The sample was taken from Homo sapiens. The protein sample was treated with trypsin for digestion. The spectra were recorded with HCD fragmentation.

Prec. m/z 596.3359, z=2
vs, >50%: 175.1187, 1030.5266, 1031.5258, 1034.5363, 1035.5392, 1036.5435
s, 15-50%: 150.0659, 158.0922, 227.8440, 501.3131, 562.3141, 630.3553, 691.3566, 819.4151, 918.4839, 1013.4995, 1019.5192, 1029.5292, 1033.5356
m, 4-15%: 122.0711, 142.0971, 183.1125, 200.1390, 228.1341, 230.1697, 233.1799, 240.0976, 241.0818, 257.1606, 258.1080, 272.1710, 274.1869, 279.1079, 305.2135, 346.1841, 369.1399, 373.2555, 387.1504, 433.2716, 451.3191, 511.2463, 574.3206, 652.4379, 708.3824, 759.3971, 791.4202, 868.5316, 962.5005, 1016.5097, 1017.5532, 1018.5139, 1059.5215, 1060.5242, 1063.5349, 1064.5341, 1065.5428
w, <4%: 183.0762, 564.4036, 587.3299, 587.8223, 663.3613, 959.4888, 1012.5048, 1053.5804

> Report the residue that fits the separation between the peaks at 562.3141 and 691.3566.
Taking the difference yields 129.0425, in agreement with glutamate (E), residue mass 129.0426.

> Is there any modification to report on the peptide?
Yes, list a TMTpro tag on the N-terminus.

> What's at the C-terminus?
R, that is, arginine.

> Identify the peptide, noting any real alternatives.
[TMTpro]-QEEQVVR, 99%

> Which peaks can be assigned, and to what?
  158.09 y(1)-NH3
  175.12 y(1)
  257.16 y(2)-NH3
  274.19 y(2)
  305.21 whole tag
  369.14 int. EEQ-H2O
  373.26 y(3)
  387.15 int. EEQ
  433.27 b(1)
  501.31 y(4)
  562.31 b(2)
  587.33 prec-H2O^2
  587.82 prec-NH3^2
  630.36 y(5)
  663.36 a(3)
  691.36 b(3)
  759.40 y(6)
  791.42 a(4)
  819.42 b(4)
  918.48 b(5)
  1017.55 b(6)

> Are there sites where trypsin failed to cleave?
None present.

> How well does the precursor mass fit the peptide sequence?
Theory gives m/z 596.3363; the error is then -0.6 ppm.

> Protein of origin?
Transducin beta-like protein 3 (TBL3, Q12788), residues 647 to 653.